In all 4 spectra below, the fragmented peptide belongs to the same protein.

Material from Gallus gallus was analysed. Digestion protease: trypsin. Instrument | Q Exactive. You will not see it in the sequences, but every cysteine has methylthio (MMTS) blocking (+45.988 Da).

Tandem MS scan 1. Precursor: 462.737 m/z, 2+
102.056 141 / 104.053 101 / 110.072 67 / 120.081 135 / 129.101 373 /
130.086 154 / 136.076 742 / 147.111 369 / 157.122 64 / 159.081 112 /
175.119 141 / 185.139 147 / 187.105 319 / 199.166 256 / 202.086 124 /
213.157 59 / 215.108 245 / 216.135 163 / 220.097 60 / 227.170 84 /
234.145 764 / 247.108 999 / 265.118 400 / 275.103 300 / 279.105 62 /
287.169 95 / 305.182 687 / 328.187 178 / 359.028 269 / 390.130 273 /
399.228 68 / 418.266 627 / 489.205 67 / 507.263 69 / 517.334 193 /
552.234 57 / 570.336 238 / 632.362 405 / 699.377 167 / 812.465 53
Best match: EYDVLASK [99%]
Explained peaks:
y1 147.111
y2 234.145
y3 305.182
y4 418.266
y5 517.334
y6 632.362
y1-H2O 129.101
y1-NH3 130.086
y2-H2O 216.135
y3-H2O 287.169
b2-H2O 275.103
b3-H2O 390.130
a1 102.056
a2 265.118
int DVL 328.187
Imm-Y 136.076

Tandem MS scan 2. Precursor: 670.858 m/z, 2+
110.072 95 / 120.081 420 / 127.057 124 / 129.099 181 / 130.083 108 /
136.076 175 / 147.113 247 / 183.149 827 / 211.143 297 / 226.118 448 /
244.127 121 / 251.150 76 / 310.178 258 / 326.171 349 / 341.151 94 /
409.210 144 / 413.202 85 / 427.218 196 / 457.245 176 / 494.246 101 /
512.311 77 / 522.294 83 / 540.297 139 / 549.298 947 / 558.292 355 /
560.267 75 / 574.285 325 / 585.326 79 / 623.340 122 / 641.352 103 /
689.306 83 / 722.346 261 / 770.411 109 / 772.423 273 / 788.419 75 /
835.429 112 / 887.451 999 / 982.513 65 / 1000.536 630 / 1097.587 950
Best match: GSVPLDTITFYK [99%]
Explained peaks:
y1 147.113
y2 310.178
y3 457.245
y4 558.292
y6 772.423
y7 887.451
y8 1000.536
y9 1097.587
y9(2+) 549.298
b3 244.127
y9-H2O(2+) 540.297
b3-H2O 226.118
int PL-CO 183.149
int PL 211.143
int PLD 326.171
int PLDT 427.218
int PLDTIT 641.352
Imm-F 120.081
Imm-Y 136.076
Likely co-fragmented peptide: HLNEIDLFNNIDPNESK (3+), giving b2 251.150, y5 574.285, y6 689.306, b6 722.346, b7 835.429

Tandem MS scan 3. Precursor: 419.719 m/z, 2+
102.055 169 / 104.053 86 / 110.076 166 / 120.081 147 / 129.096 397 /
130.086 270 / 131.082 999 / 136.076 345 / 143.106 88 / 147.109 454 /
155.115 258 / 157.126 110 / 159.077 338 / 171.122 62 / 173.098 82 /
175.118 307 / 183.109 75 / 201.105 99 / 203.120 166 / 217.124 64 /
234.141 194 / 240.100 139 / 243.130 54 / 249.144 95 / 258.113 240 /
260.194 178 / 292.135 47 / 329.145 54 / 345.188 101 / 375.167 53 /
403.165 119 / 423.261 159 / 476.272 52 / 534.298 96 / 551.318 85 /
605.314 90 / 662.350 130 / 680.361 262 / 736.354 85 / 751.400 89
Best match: SAEQYLK [99%]
Explained peaks:
y2 260.194
y3 423.261
y4 551.318
y5 680.361
y6 751.400
b2 159.077
y1-NH3 130.086
y4-NH3 534.298
y5-H2O 662.350
a2 131.082
int AEQ 329.145
Imm-E 102.055
Imm-Y 136.076

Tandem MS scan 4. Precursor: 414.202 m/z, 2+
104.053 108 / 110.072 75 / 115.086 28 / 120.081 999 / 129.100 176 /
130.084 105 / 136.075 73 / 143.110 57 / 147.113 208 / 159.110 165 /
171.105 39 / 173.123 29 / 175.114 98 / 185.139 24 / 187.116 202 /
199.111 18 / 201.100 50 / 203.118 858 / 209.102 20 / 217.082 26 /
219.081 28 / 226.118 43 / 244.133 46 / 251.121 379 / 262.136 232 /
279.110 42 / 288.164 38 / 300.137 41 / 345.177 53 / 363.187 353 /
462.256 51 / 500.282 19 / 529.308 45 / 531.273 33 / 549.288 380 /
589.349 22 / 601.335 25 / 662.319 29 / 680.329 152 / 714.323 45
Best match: FMSVTDK [99%]
Explained peaks:
y1 147.113
y3 363.187
y4 462.256
y5 549.288
y6 680.329
y1-NH3 130.084
y3-H2O 345.177
y5-H2O 531.273
y6-H2O 662.319
a2 251.121
int TD 217.082
int MS 219.081
Imm-M 104.053
Imm-F 120.081

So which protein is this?
Endoplasmic reticulum resident protein 29 (ERP29, P81628).

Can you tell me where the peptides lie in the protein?
GSVPLDTITFYK (28-39), EYDVLASK (151-158), FMSVTDK (159-165), SAEQYLK (189-195).

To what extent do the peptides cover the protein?
15%, that is 34 of 228 residues.